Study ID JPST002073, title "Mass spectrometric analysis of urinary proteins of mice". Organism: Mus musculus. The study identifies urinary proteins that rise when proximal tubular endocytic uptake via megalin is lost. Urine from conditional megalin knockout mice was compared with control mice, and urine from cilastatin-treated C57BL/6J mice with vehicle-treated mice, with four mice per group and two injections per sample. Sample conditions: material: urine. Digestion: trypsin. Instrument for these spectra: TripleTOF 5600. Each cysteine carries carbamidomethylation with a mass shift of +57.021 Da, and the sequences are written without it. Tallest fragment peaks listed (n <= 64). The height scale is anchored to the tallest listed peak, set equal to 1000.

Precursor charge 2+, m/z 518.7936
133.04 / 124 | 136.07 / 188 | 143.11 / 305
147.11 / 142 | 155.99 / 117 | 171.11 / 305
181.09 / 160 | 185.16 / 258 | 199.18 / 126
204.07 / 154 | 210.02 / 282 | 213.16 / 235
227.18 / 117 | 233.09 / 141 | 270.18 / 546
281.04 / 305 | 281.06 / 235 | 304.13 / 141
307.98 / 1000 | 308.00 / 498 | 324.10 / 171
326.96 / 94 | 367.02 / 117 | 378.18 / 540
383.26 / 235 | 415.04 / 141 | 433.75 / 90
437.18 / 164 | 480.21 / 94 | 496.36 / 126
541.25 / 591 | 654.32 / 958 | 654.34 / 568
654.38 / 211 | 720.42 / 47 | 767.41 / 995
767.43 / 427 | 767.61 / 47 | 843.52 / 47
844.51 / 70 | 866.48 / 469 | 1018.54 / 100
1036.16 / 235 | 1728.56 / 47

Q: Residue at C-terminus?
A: Lysine, K.

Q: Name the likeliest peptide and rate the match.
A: GLVILYCAK
Confidence in the match: almost certain

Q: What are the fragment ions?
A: 378.18: y3+ | 541.25: y4+ | 654.32: y5+ | 767.41: y6+ | 866.48: y7+ | 433.75: y7++ | 270.18: b3+ | 383.26: b4+ | 496.36: b5+ | 437.18: int LYC